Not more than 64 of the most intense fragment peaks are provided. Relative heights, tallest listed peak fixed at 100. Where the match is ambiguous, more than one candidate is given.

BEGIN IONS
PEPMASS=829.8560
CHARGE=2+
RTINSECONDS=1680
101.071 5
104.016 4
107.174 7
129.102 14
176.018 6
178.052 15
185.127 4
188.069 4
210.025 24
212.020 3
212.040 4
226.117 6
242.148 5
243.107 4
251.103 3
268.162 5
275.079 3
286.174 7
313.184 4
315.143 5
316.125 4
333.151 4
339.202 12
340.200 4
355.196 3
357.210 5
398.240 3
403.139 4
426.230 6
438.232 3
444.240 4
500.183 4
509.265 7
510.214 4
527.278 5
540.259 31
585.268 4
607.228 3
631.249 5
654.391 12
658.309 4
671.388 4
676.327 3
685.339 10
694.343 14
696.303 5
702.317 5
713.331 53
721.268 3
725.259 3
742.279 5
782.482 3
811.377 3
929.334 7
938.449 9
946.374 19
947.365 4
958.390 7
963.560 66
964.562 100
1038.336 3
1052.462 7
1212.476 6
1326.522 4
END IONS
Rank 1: GARENGQPQNC[Carbamidomethyl]GGQW
Assignment confidence: 90%
Formula: C66H99N25O24S
Monoisotopic mass: 1657.7016 Da
Neutral mass: 1657.697 Da
Order not shown by the fragments: G1-G6, P8-Q9, C11-G13, Q14-W15
Matched peaks: 713.331 (b7+), 946.374 (y8+), 938.449 (b9+), 1052.462 (b10+), 929.334 (y8-NH3+), 315.143 (y2-H2O+), 696.303 (b7-NH3+), 101.071 (a2+), 333.151 (y2+), 585.268 (b6+), 316.125 (y2-NH3+), 607.228 (y5+), 721.268 (y6+)

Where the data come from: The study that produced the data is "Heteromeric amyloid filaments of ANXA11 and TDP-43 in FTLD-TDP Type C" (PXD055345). Organism(s): Homo sapiens. Proteins were proteolysed with chymotrypsin. Peptides were fragmented with HCD and the spectra were recorded on Q Exactive Plus.